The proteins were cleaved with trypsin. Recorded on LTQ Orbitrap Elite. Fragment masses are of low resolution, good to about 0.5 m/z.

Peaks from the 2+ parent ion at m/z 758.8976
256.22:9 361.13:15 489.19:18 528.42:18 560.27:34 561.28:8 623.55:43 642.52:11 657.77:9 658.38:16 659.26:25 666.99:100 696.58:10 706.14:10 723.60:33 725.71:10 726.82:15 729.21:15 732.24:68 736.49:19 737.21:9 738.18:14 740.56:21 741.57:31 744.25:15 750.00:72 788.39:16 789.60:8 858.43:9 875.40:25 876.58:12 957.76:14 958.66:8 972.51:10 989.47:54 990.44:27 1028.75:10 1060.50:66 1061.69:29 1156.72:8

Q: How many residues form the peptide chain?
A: The peptide has 13 residues.

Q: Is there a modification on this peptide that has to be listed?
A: Yes. What should be reported: carbamidomethylation on K4.

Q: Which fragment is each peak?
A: [(361.13, "y2 +WR"), (489.19, "y3 +Q"), (560.27, "y4 +A"), (659.26, "y5 +V"), (788.39, "y6 +E"), (875.40, "y7 +S"), (989.47, "y8 +N"), (1060.50, "y9 +A"), (623.55, "y10++ +K[Carbamidomethyl]"), (666.99, "y11++ +S"), (723.60, "y12++ +L"), (528.42, "b5"), (858.43, "b8 +NSE"), (1156.72, "b11 +VAQ"), (972.51, "y8-NH3"), (750.00, "precursor-H2O++"), (561.28, "y4 isotope"), (876.58, "y7 isotope"), (990.44, "y8 isotope"), (1061.69, "y9 isotope")]

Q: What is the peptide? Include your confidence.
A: ALSK[Carbamidomethyl]ANSEVAQWR 0.90

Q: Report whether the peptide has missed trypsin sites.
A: No site was missed.